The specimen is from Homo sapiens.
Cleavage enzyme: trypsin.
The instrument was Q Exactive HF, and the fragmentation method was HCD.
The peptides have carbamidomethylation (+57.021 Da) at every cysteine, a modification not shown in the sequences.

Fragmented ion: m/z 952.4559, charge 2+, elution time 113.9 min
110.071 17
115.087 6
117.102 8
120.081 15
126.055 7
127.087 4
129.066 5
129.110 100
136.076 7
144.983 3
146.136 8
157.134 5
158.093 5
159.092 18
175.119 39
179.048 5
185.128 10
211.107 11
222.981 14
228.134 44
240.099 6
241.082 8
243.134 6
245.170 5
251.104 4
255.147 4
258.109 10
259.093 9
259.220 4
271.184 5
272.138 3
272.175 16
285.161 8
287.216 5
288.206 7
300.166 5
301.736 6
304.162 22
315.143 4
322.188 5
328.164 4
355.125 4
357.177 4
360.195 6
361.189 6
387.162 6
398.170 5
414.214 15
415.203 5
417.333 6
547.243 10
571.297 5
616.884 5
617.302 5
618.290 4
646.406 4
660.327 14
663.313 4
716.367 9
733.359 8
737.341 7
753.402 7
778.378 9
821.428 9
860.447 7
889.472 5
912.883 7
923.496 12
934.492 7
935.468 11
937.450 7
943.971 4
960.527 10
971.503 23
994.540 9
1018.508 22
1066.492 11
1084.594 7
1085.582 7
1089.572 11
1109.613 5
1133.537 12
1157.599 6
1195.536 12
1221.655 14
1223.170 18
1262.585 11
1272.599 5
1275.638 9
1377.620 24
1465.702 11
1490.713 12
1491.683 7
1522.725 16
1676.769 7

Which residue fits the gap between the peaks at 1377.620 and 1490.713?
Difference 113.093, in line with leucine or isoleucine (L/I) (residue mass 113.084).

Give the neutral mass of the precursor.
That works out to 1902.897 Da: (m/z − 1.00728) × 2.

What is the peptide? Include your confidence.
VQWLDEDGTTVLQDER (0.99)

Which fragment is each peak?
b2 228.134
y1 175.119
y12 1377.620
y2 304.162
y9 1018.508
imm(W) 159.092
b3 414.214
y5 660.327
y10 1133.537
y13 1490.713
b2-NH3 211.107
y11 1262.585
y4 547.243
y14 1676.769
y7 860.447
y13-NH3²⁺ 737.341
y1-NH3 158.093
internal LQD 357.177

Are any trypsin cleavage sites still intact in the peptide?
The peptide contains none.

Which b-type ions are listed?
b2 and b3.